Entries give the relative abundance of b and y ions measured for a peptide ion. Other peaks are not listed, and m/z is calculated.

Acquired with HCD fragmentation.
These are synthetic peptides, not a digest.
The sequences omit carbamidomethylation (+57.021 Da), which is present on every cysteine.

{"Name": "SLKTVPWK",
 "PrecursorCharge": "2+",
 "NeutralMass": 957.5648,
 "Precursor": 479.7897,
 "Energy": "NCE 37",
 "MZ": [147.113,201.123,329.218,333.192,379.732,430.245,436.274,529.313,626.387,630.361,758.456,812.466,871.540],
 "relInt": [200,79,62,196,66,999,11,162,18,164,185,4,6],
 "ann": ["y1","b2","b3","y2","y6 2+","y3","y7 2+","y4","b6","y5","y6","b7","y7"]}

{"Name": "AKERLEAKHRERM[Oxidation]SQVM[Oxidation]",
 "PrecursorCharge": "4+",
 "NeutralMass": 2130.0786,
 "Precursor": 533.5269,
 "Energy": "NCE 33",
 "MZ": [166.053,200.139,243.141,243.145,265.122,364.208,468.899,502.287,580.309,603.279,622.995,644.656,656.018,667.327,687.354,702.845,727.410,798.447],
 "relInt": [580,93,49,49,55,40,53,194,281,58,619,999,454,62,344,72,168,44],
 "ann": ["y1","b2","b6 3+","b4 2+","y2","b6 2+","y11 3+","b12 3+","b14 3+","y9 2+","b15 3+","y15 3+","b16 3+","y10 2+","y16 3+","y11 2+","b6","b7"]}

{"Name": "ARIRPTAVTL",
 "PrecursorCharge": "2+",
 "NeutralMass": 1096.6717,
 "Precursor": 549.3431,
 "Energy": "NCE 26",
 "MZ": [132.102,228.146,233.150,332.218,383.738,433.272,483.796,497.331,513.825,601.356,870.541],
 "relInt": [241,134,999,53,110,348,580,315,69,182,275],
 "ann": ["y1","b2","y2","y3","b7 2+","b8 2+","b9 2+","b4","y9 2+","y6","y8"]}

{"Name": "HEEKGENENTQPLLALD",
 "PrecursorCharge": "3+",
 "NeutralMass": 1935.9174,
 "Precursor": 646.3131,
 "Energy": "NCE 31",
 "MZ": [134.045,247.129,267.109,318.166,534.223,584.747,648.776,697.303,753.845,810.387,845.905,1296.545],
 "relInt": [19,322,29,35,32,64,999,124,563,227,165,113],
 "ann": ["y1","y2","b2","y3","b9 2+","b10 2+","b11 2+","b12 2+","b13 2+","b14 2+","b15 2+","b11"]}

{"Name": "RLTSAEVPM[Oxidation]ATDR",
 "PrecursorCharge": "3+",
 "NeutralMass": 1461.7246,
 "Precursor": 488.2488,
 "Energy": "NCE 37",
 "MZ": [175.119,290.146,305.137,353.663,371.240,391.194,403.197,458.272,462.231,503.237,529.309,609.266,658.352,706.319,757.420,805.387],
 "relInt": [161,13,5,297,7,46,4,43,226,7,200,122,999,172,106,4],
 "ann": ["y1","y2","y5 2+","y6 2+","b3","y3","y7 2+","b4","y4","y9 2+","b5","y5","b6","y6","b7","y7"]}